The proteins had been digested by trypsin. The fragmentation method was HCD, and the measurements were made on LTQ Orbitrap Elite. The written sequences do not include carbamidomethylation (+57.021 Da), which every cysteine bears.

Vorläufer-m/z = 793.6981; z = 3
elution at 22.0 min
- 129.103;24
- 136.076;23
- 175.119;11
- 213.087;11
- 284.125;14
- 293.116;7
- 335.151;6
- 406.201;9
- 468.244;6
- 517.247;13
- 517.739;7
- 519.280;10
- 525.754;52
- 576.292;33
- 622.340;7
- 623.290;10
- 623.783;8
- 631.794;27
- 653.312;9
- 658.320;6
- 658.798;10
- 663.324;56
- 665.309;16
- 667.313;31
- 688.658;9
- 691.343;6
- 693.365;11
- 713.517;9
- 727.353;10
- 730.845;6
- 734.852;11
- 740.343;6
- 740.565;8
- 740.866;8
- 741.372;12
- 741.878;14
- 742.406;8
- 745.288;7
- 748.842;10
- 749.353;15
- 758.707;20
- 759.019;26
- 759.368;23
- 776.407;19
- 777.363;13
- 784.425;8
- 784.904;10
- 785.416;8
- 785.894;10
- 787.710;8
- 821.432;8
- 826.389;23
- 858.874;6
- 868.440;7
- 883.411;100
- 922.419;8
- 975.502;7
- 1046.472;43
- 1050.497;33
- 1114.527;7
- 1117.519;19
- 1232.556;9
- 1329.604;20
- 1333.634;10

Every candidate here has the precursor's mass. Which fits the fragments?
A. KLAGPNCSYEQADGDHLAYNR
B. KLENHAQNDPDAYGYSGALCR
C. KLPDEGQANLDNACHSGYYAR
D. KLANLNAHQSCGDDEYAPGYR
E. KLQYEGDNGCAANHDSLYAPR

B (KLENHAQNDPDAYGYSGALCR). Totals of matched b and y ions: 2 for A, 24 for B, 1 for C, 1 for D and 2 for E.

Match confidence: confident
Ions assigned: 136.076 is imm Y, 175.119 is y1, 213.087 is internal DP, 284.125 is internal PDA, 335.151 is y2, 468.244 is b8++, 517.247 is b9-NH3++, 519.280 is y4, 525.754 is b9++, 576.292 is y5, 622.340 is b5, 623.290 is b11-NH3++, 631.794 is b11++, 658.798 is b12-NH3++, 663.324 is y6, 665.309 is y12++, 667.313 is b12++, 693.365 is b6, 740.343 is b13-NH3++, 748.842 is b13++, 777.363 is b14++, 821.432 is b7, 826.389 is y7, 858.874 is b15++, 883.411 is y8, 1046.472 is y9, 1050.497 is b9, 1117.519 is y10, 1232.556 is y11, 1329.604 is y12, 1333.634 is b12